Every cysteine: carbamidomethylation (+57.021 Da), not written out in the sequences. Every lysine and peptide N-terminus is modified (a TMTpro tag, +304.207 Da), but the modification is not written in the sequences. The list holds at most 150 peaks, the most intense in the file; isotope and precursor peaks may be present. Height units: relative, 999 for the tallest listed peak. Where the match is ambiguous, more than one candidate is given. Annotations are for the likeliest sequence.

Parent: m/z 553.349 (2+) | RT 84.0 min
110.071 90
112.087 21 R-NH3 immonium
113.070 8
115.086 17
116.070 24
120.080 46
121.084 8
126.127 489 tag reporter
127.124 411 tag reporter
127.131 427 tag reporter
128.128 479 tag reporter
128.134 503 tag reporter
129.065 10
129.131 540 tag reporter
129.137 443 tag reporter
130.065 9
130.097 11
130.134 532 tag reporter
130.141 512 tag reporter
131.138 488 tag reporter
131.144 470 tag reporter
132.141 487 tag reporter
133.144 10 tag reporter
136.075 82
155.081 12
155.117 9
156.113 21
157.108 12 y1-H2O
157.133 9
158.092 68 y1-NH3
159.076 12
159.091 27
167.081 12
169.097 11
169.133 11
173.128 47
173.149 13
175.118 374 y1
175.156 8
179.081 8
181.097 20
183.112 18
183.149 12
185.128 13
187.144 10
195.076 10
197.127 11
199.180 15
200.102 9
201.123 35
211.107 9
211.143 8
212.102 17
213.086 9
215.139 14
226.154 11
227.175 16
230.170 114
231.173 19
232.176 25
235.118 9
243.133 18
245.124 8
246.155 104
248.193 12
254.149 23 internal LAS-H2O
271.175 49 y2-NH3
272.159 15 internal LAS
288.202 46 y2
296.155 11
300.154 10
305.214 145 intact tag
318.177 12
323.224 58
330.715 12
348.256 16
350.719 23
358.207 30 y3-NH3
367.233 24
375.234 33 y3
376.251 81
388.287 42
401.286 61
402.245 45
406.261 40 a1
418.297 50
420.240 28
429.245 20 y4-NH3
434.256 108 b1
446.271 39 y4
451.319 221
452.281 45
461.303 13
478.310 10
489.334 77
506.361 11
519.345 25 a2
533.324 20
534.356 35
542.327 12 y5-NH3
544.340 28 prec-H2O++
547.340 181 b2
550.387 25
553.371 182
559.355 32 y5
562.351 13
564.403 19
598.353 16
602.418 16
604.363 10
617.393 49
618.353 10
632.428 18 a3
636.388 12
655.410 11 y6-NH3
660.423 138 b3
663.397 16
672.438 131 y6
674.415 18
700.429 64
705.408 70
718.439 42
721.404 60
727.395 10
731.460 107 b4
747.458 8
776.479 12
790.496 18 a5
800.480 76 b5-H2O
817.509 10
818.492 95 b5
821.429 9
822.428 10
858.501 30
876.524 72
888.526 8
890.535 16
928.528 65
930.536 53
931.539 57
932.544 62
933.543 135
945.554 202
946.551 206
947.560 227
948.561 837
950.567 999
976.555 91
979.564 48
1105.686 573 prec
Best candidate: ELLASLR
Estimated confidence: 99%
Modifications: only the fixed ones
Monoisotopic mass: 1104.6827 Da
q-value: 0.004
Residues whose order the peaks leave open: none

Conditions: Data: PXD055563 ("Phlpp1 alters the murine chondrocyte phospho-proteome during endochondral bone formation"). The sample material stems from Mus musculus. Sample conditions: material: chondrocytes; extract: total protein (unenriched); fraction: 11. Proteolysis was carried out with trypsin. Source instrument: Orbitrap Fusion Lumos.